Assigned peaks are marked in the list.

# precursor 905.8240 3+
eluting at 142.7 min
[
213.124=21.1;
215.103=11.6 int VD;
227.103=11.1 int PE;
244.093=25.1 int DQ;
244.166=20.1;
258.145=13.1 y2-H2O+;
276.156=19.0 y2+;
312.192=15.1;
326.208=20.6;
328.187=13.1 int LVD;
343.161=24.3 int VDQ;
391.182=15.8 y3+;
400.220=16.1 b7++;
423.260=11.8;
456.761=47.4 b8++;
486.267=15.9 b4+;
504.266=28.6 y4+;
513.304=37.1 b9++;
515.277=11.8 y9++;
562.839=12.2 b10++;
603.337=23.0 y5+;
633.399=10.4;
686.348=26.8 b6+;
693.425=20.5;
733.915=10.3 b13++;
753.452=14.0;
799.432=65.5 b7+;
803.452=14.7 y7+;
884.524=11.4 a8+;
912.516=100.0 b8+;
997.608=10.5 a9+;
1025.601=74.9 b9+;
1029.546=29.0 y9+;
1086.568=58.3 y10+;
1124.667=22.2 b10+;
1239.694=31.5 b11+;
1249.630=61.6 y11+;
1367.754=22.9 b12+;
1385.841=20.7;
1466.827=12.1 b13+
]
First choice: RLTDAELLLVDQVYGPESLVLDEK
Conf.: confident, 99%
Mods: none
Formula: C121H199N29O41
Explained intensity: 85%
Backbone bonds with an ion: 16 of 23
Protein: Strictosidine synthase conserved region domain-containing protein (CELE_T12G3.4, Q22437)
Stretches of unproven order: R1-D4, A5-E6, P16-E17, S18-L19, E23-K24

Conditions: Organisms in this study: Caenorhabditis elegans and Homo sapiens. The enzyme used for digestion was trypsin. These are HCD spectra acquired on Q Exactive HF.